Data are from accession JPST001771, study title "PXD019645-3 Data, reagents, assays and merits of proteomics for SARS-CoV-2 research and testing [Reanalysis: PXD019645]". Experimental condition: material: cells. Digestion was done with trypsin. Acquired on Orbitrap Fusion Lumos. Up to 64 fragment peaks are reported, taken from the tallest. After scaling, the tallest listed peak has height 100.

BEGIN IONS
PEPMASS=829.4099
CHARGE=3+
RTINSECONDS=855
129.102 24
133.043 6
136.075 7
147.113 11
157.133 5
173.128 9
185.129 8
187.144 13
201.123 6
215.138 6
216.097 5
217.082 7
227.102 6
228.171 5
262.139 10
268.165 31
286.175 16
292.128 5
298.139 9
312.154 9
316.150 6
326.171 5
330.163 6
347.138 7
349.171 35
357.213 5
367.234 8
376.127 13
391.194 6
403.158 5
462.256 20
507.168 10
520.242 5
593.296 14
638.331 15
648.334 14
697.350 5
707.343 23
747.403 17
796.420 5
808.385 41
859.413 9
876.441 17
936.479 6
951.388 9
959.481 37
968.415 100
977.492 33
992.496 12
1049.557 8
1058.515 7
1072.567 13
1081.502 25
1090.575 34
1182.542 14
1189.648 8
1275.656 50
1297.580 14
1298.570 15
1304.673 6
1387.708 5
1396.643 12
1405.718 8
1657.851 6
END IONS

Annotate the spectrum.
147.11 y1; 262.14 y2; 349.17 y3; 462.26 y4; 593.30 y5; 707.34 y6; 808.39 y7; 968.42 y8; 1081.50 y9; 1182.54 y10; 1297.58 y11; 1396.64 y12; 228.17 b2; 357.21 b3; 648.33 b5; 747.40 b6; 876.44 b7; 977.49 b8; 1090.58 b9; 1189.65 b10; 1304.67 b11; 1405.72 b12; 129.10 y1-H2O; 951.39 y8-NH3; 859.41 b7-NH3; 959.48 b8-H2O; 1072.57 b9-H2O; 1387.71 b12-H2O; 173.13 int. LS-CO; 187.14 int. TI-CO; 201.12 int. LS; 215.14 int. TI; 216.10 int. TN; 217.08 int. DT; 292.13 int. YQ; 298.14 int. VDT-H2O; 312.15 int. VET-H2O; 316.15 int. VDT; 330.16 int. VET; 347.14 int. TNM; 376.13 int. C[Carbamidomethyl]TN; 391.19 int. YQV; 507.17 int. C[Carbamidomethyl]TNM; 520.24 int. EYQV; 133.04 immonium C(cam); 136.08 immonium Y

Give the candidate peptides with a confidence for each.
VKEYQVETIVDTLC[Carbamidomethyl]TNMLSDK, 0.99

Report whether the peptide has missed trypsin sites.
Count: 1. Location: after K2.

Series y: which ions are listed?
y1, y2, y3, y4, y5, y6, y7, y8, y9, y10, y11 and y12.